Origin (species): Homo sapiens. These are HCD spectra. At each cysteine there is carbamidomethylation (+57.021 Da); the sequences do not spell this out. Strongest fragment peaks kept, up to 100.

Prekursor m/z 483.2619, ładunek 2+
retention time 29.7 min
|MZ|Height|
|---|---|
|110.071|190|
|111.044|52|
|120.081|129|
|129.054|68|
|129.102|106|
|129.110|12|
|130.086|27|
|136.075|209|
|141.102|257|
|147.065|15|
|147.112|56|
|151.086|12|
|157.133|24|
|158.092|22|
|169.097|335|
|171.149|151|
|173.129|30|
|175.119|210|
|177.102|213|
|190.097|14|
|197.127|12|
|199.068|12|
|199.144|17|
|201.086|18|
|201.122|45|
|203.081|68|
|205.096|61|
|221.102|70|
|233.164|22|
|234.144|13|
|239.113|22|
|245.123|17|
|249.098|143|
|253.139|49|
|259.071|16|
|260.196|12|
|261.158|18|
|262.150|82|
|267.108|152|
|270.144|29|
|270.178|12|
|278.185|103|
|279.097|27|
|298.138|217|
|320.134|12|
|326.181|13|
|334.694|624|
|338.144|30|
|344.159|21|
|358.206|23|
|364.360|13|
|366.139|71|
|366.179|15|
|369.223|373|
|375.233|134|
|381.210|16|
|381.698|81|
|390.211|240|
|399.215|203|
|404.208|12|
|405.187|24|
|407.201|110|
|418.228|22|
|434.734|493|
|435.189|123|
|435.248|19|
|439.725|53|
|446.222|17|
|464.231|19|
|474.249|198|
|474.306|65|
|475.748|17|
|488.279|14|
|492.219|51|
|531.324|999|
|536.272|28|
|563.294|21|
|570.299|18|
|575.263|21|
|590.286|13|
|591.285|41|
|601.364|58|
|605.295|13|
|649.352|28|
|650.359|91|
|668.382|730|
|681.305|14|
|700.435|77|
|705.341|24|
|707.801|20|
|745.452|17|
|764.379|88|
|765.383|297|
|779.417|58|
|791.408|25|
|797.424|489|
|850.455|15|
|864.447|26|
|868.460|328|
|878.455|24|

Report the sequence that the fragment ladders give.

Taking the precursor at m/z 483.2619 with its charge of 2+, we get a neutral mass of 964.509 Da.

y ladder (C-terminus first), start = water + proton (19.018):
y1 175.119: +156.101 = R
y2 262.150: +87.031 = S
y3 375.233: +113.083 = L/I
y4 474.306: +99.073 = V
y5 531.324: +57.018 = G
y6 668.382: +137.058 = H
y7 797.424: +129.042 = E
y8 868.460: +71.036 = A
How far from the last y ion to MH+? 97.06 = P

Reading from the N-terminal end, the b series starts at a proton (1.007):
b2 169.097: +168.090 = a gap consistent with A + P
b3 298.138: +129.041 = E
b5 492.219: +194.081 = a gap consistent with G + H
b6 591.285: +99.066 = V
b8 791.408: +200.123 = a gap consistent with L/I + S, or T + V
Subtract the last b ion from the whole peptide (MH+, less water): 156.10 = R

Record: peptide PAEHGVLSR, matched; mass 964.509 Da, calculated. Note that the steps do not separate L from I.

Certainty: 0.99
Annotation: y(5) at 531.324, y(6) at 668.382, y(6)^2+ at 334.694, y(8)^2+ at 434.734, y(7) at 797.424, b(2) at 169.097, y(8) at 868.460, a(2) at 141.102, y(7)-H2O^2+ at 390.211, b(3) at 298.138, y(1) at 175.119, y(7)^2+ at 399.215, immonium H at 110.071, internal EH at 267.108, internal EH-H2O at 249.098, y(3) at 375.233, y(2) at 262.150, y(4) at 474.306, y(7)-H2O at 779.417, b(5) at 492.219, internal LS at 201.122, b(6) at 591.285, internal LS-CO at 173.129, internal AEH at 338.144, a(3) at 270.144, b(8) at 791.408, y(3)-NH3 at 358.206, y(1)-NH3 at 158.092, internal EH-CO at 239.113, a(6) at 563.294, internal AE at 201.086, y(2)-NH3 at 245.123, y(8)-H2O at 850.455, y(6)-NH3^2+ at 326.181, internal GVL at 270.178, b(2)-H2O at 151.086, internal AEH-H2O at 320.134